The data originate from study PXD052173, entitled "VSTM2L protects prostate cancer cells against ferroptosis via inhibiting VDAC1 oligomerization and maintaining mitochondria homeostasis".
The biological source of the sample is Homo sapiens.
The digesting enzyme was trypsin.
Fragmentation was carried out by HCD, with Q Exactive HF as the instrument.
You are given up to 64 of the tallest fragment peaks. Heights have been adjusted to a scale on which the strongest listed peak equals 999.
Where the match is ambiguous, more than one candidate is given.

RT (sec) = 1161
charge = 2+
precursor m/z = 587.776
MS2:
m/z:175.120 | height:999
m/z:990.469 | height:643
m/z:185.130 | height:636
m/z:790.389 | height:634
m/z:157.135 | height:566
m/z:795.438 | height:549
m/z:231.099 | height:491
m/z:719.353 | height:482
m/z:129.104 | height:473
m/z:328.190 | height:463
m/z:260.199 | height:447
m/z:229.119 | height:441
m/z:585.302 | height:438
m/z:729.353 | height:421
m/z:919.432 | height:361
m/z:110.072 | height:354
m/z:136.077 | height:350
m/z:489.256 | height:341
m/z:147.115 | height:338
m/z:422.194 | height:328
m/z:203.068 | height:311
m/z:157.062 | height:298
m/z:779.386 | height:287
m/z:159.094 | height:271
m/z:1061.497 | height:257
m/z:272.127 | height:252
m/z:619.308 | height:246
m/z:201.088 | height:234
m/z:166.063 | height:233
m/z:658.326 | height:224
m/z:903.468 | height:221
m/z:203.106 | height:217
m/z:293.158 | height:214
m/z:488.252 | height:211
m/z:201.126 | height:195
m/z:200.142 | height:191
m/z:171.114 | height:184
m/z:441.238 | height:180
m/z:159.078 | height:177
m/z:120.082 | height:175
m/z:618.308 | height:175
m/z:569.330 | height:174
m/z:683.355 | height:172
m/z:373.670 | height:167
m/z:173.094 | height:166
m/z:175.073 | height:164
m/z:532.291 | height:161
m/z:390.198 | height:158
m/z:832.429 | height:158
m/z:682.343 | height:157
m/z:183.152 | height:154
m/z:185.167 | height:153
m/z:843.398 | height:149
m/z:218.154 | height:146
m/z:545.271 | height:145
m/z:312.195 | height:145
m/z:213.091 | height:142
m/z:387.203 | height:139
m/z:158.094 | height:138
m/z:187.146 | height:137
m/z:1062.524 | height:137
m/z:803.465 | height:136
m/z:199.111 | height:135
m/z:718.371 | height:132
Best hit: MSNLAS(+27.99)GVPDR
Posterior probability: 0.35
Also possible: none close
Observed mass: 1173.537 Da
Labelled peaks:
mz,ion
158.094,y1-NH3
175.120,y1
387.203,y3
658.326,y6
729.353,y7